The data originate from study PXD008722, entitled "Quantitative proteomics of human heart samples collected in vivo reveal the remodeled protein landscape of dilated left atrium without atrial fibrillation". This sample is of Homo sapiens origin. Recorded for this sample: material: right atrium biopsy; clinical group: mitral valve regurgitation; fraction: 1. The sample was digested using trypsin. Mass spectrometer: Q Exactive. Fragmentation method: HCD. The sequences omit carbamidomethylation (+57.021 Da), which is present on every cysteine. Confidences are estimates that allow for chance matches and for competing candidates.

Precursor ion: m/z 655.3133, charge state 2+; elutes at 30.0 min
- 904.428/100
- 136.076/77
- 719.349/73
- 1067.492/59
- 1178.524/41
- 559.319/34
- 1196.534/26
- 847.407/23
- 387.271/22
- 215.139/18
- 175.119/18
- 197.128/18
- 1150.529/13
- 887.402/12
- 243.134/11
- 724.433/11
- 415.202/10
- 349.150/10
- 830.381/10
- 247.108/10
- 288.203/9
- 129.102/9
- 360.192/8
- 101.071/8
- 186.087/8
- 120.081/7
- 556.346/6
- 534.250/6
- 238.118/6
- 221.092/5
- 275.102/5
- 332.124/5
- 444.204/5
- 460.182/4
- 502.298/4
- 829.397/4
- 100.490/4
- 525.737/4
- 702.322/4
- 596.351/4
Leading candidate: IT(fo)YGQCGDVLR - 0.80 / (fo)-ITYGQCGDVLR - 0.10
Too few site-determining ions to place the modification firmly.
Marked peaks (first sequence):
imm. Q	101.071
imm. Y	136.076
y1	175.119
int. GQ	186.087
a2	215.139
int. YG	221.092
b2	243.134
y2	288.203
int. YGQ	349.150
y3	387.271
y7-H2O²⁺	415.202
y8-NH3²⁺	444.204
y4	502.298
y9-NH3²⁺	525.737
y9²⁺	534.250
y5	559.319
y6-NH3	702.322
y6	719.349
y7-H2O	829.397
y7-NH3	830.381
y7	847.407
y8-NH3	887.402
y8	904.428
y9	1067.492
y10-H2O	1178.524
y10	1196.534